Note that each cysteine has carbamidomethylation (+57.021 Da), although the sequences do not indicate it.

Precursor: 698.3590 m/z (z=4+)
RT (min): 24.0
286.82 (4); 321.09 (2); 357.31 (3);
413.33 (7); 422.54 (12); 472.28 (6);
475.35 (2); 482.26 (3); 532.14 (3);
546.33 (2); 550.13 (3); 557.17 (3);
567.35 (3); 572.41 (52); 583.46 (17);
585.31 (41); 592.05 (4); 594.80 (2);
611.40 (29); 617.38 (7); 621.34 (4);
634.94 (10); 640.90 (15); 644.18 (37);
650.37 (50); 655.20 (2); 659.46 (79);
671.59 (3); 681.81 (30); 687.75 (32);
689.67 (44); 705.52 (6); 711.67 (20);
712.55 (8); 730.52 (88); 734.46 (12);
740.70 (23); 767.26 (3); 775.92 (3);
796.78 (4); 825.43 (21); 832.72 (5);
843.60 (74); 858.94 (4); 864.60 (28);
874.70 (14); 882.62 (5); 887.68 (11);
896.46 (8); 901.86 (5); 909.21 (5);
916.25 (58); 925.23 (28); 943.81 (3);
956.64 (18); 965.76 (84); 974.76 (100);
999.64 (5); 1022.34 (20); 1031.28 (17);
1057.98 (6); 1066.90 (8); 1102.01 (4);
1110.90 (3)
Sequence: EAPSDMQCKDKFLLQGVIASPGVTAK [90%]
Theoretical neutral mass: 2789.4092 Da; Intensity explained: 65%; Cleavages seen: 9 of 25; Neutral mass: 2789.407 Da; Residues the ladder does not order: E1-L13, G22-K26
Ion assignments: y6²⁺ at 286.82, y9²⁺ at 422.54, y5 at 475.35, b5-H2O at 482.26, y6 at 572.41, b17³⁺ at 650.37, y7 at 659.46, b18³⁺ at 687.75, b19³⁺ at 711.67, y8 at 730.52, b20³⁺ at 740.70, b13²⁺ at 775.92, b14²⁺ at 832.72, y9 at 843.60, b15-H2O²⁺ at 887.68, b15²⁺ at 896.46, b16-H2O²⁺ at 916.25, b16²⁺ at 925.23, b17-H2O²⁺ at 965.76, b17²⁺ at 974.76, y11 at 999.64, b18-H2O²⁺ at 1022.34, b18²⁺ at 1031.28, b19²⁺ at 1066.90

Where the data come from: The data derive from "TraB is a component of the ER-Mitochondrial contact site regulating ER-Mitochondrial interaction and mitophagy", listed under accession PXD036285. Organism: Arabidopsis thaliana. Conditions of this sample: material: cell suspension culture; strain: PSB-D. The proteins underwent trypsin digestion. Instrument = LTQ Orbitrap Velos. Expect fragment mass errors of up to 0.5 m/z.